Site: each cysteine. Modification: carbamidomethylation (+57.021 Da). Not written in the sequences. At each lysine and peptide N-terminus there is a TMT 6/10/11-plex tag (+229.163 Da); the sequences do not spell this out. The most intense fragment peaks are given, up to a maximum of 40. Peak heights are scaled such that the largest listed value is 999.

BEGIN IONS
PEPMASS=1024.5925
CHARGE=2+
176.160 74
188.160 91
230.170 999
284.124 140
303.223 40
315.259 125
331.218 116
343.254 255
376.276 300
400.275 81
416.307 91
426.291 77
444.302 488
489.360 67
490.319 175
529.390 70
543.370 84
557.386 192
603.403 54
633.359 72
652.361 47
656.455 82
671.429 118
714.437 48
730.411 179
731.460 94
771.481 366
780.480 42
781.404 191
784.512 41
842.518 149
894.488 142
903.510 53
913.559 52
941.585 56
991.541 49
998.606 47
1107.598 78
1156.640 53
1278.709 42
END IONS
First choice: LTIVDAVGFGDQINK
Match probability: 0.99
Not ruled out: none found
PTMs: only the fixed ones; Elemental formula: C87[13C]8H156N20[15N]2O27; Mass error: -0.7 ppm; Share of listed intensity explained: 69%; Bonds covered: 13 of 14; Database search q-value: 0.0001; Source protein: Septin-8 (SEPTIN8, Q92599); Organism: Homo sapiens
Fragment annotation: [(230.17, "intact tag"), (444.30, "b2"), (771.48, "b5"), (376.28, "y1"), (343.25, "b1"), (557.39, "b3"), (490.32, "y2"), (842.52, "b6"), (315.26, "a1"), (731.46, "y4"), (416.31, "a2"), (656.46, "b4"), (1107.60, "y8"), (426.29, "b2-H2O"), (529.39, "a3"), (941.59, "b7"), (603.40, "y3"), (903.51, "y6"), (714.44, "y4-NH3"), (998.61, "b8")]

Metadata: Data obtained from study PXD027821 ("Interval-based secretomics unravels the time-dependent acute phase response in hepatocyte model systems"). Taxon: Homo sapiens. Conditions of this sample: material: secretome (cell culture supernatant). Digestion enzyme: trypsin. Instrument = Q Exactive.